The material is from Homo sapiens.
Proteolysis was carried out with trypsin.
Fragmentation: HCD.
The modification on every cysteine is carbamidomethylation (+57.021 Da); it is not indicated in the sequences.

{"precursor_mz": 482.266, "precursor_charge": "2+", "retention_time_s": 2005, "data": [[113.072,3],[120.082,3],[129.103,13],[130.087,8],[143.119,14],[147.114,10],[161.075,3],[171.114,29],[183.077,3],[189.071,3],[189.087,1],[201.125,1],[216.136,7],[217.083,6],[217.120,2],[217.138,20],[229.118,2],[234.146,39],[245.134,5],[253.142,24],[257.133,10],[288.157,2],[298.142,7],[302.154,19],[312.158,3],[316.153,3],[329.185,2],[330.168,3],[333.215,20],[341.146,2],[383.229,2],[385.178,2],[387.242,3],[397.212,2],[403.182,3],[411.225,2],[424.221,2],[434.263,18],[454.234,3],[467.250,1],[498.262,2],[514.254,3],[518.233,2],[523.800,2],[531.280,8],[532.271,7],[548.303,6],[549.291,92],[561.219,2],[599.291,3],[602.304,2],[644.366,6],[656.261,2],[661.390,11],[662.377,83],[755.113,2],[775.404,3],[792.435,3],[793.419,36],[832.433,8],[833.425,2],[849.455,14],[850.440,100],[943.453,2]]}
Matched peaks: y1 +K 147.114; y2 +S 234.146; y3 +V 333.215; y4 +T 434.263; y5 +N(deam) 549.291; y6 +L 662.377; y7 +M 793.419; y7++ 397.212; y8 +G 850.440; b2 +LG 171.114; b3 +M 302.154; y1-H2O 129.103; y1-NH3 130.087; y2-H2O 216.136; y2-NH3 217.120; y5-H2O 531.280; y6-H2O 644.366; y7-H2O 775.404; y8-H2O 832.433; a2 143.119; internal GM-CO 161.075; internal GM 189.071; internal N(deam)T-CO 189.087; internal TV 201.125; internal N(deam)T 217.083; internal ML-CO 217.138; internal LN(deam) 229.118; internal ML 245.134; internal TVS 288.157; internal N(deam)TV-H2O 298.142; internal LN(deam)T-H2O 312.158; internal N(deam)TV 316.153; internal LN(deam)T 330.168; internal N(deam)TVS 403.182
Ranked matches:
- LGMLN(deam)TVSK: near certain
Modified residues: deamidation on N5
Molecular formula: C41H74N10O14S
Monoisotopic mass: 962.5107 Da
Matched intensity: 82%
Bonds covered: 8 of 8
From protein: Endophilin-A3 (SH3GL3, Q99963)
Residues: 68-76
Order taken from the database: none